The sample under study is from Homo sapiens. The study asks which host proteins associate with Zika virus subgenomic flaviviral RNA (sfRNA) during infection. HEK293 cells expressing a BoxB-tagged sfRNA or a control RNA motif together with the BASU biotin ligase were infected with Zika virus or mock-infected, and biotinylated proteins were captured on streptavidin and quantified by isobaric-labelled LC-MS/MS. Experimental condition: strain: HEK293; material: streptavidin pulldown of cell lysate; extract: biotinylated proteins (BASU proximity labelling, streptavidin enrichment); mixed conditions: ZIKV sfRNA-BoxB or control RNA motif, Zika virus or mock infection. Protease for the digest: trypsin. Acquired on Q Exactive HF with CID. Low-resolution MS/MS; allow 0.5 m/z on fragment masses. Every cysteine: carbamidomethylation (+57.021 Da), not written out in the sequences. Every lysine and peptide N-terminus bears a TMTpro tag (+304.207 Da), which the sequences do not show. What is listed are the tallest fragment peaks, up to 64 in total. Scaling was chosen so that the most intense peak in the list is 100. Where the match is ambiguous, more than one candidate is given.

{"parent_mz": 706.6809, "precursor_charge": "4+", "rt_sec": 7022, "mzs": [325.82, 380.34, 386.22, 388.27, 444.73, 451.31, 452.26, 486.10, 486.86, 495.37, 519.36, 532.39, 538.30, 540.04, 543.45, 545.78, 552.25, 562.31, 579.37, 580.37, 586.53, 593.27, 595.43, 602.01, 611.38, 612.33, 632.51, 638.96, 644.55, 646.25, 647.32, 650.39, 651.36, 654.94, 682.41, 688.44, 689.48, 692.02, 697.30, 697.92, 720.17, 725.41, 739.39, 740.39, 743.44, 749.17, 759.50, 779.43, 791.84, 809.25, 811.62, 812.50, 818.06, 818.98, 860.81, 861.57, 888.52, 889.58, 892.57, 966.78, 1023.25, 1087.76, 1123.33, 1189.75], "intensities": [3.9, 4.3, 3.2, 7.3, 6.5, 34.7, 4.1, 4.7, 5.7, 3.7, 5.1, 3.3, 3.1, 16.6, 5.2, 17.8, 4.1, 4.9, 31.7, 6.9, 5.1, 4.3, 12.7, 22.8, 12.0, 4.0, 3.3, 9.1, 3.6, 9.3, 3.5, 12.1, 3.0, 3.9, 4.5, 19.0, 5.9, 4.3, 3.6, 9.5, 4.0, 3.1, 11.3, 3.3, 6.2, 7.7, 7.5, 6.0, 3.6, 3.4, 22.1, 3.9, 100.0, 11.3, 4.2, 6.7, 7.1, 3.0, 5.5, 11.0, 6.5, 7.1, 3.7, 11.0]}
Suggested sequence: LDIIETNVKPSILEAQK - 0.99
Mods: only the fixed ones
Formula: C109[13C]21H222N24[15N]6O37
Monoisotopic mass: 2822.6939 Da
Mass error: +0.2 ppm
Bonds covered: 9 of 16
Protein: Elongator complex protein 1 (ELP1, O95163)
Stretches of unproven order: L1-I4, T6-V8, P10-I12
Marked peaks:
* 451.31 = y1
* 452.26 = y1 isotope
* 562.31 = y2-NH3
* 579.37 = y2
* 580.37 = y2 isotope
* 595.43 = y8++
* 602.01 = b8++
* 646.25 = b3 or y12+++
* 650.39 = y3
* 651.36 = y3 isotope
* 759.50 = b4
* 779.43 = y4
* 811.62 = y9++
* 818.06 = b9++
* 888.52 = b5
* 889.58 = b5 isotope
* 892.57 = y5
* 966.78 = b12++
* 1023.25 = b13++
* 1087.76 = b14++
* 1123.33 = b15++
* 1189.75 = y8